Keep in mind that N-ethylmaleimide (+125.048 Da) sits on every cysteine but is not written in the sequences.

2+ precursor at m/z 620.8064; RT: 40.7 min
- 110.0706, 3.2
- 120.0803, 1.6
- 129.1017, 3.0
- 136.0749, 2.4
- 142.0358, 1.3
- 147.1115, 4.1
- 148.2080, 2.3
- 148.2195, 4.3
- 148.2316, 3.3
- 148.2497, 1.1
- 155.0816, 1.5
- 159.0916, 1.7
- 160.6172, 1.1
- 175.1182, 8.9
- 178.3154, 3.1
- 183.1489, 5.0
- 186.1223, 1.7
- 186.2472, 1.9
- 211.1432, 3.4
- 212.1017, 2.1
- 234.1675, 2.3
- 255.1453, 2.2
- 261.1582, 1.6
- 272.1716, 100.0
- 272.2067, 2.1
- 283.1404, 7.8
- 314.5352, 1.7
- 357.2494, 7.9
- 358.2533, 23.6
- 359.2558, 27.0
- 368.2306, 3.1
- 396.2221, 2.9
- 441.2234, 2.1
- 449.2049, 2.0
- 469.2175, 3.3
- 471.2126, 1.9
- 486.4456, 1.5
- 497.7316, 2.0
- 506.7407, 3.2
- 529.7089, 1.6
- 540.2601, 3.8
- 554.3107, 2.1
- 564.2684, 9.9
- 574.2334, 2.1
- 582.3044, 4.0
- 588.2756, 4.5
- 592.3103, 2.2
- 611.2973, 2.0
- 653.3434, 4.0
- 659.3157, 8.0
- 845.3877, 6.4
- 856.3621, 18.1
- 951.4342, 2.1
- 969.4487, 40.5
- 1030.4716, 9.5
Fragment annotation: 175.1182 (y1 +R) | 272.1716 (y2 +P) | 588.2756 (y6) | 659.3157 (y7 +A) | 845.3877 (y8 +W) | 1030.4716 (y11 +GGA) | 564.2684 (y12(2+) +P) | 211.1432 (b2 +LP) | 396.2221 (b5 +GGA) | 582.3044 (b6 +W) | 653.3434 (b7 +A) | 969.4487 (b11) | 255.1453 (y2-NH3) | 506.7407 (y11-H2O(2+)) | 951.4342 (b11-H2O) | 183.1489 (a2) | 368.2306 (a5) | 554.3107 (a6) | 155.0816 (internal-PG) | 212.1017 (internal-PGG) | 283.1404 (internal-PGGA) | 469.2175 (internal-PGGAW) | 540.2601 (internal-PGGAWA) | 159.0916 (imm W)
Call: LPGGAWAGGSDPR (99%)
Mods: none
Molecular formula: C54H81N17O17
Precursor error: -1.1 ppm
Intensity explained: 64%
Bond coverage: 7 of 12
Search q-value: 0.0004
Measured neutral mass: 1239.598 Da

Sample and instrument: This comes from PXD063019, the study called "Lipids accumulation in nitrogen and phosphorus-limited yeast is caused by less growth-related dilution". Species listed for the study: Yarrowia lipolytica and Rhodotorula toruloides. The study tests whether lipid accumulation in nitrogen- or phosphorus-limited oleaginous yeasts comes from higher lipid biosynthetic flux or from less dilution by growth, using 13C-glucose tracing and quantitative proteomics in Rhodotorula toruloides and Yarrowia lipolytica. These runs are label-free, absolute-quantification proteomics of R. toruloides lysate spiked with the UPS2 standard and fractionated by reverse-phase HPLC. Recorded for this sample: strain: IFO0880; material: cells; method: label-free data-dependent acquisition, Orbitrap Fusion Lumos. For digestion, trypsin was used. Method used for fragmentation: HCD.